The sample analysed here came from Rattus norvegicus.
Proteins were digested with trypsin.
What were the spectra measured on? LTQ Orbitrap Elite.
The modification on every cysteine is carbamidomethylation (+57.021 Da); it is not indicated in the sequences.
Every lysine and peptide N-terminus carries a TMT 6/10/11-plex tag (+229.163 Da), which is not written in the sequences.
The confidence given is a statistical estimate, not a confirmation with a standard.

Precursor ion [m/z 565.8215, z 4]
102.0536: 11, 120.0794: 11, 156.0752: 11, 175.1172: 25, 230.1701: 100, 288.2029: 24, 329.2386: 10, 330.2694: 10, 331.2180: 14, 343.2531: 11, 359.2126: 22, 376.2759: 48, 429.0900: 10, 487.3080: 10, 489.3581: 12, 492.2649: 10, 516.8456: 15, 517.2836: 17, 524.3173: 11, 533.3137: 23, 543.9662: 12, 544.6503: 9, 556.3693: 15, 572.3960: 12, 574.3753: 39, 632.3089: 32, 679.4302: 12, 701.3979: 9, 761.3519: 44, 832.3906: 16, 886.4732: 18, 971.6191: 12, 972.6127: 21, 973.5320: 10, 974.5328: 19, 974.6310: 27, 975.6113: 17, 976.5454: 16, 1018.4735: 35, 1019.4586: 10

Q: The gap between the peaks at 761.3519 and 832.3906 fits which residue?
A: It works out to 71.0387, which fits alanine (A) (residue mass 71.0371).

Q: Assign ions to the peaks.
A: 376.2759 -> y1 +K; 574.3753 -> y3 +PT; 516.8456 -> y5++ +TK; 679.4302 -> y8++ +DLP; 517.2836 -> b3 +SAE; 632.3089 -> b4 +D; 761.3519 -> b5 +E; 832.3906 -> b6 +A; 556.3693 -> y3-H2O; 102.0536 -> imm E; 230.1701 -> tag ion

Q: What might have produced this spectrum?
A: SAEDEAADLPTKPTK (almost certain)

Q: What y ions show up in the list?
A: y1, y3, y5 and y8.

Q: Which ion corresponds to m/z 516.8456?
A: Identity of m/z 516.8456: y5++ - the last 5 residues (TKPTK), charge 2+.